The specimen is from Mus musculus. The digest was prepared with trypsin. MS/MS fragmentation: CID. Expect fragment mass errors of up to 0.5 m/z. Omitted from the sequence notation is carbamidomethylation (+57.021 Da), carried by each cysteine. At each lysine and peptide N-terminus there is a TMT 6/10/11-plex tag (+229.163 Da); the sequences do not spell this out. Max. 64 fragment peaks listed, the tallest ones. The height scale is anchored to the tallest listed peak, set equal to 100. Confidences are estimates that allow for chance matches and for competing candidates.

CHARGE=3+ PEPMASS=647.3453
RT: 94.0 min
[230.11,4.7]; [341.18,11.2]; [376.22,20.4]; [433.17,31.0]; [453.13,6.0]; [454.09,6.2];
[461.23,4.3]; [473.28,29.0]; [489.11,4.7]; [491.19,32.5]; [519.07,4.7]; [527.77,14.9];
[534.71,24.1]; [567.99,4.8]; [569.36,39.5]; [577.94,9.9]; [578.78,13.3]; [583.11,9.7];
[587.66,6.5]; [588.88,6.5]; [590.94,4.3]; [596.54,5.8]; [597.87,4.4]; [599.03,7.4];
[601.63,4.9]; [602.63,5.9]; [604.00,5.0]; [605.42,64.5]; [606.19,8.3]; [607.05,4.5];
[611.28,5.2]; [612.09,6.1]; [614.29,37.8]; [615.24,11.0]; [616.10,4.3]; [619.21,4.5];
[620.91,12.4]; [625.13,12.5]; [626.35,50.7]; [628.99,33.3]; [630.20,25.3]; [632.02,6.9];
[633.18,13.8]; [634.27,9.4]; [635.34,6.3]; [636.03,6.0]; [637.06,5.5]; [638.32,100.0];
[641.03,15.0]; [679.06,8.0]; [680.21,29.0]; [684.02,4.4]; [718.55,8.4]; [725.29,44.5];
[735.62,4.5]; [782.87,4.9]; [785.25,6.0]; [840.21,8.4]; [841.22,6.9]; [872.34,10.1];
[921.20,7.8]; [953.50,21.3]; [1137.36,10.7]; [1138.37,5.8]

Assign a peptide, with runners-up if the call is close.
YGTLQEFSFFDK
Probability correct: 99%
Other candidates: n/a

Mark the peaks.
376.22 [y(1)] | 491.19 [y(2)] | 638.32 [y(3)] | 785.25 [y(4)] | 872.34 [y(5)] | 461.23 [b(6)^2] | 534.71 [b(7)^2] | 578.78 [b(8)^2] | 725.29 [b(10)^2] | 782.87 [b(11)^2] | 473.28 [y(2)-H2O] | 569.36 [b(8)-H2O^2]

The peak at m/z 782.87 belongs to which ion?
m/z 782.87 = b(11)^2; the first 11 residues (YGTLQEFSFFD), charge 2+.

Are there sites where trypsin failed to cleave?
Zero.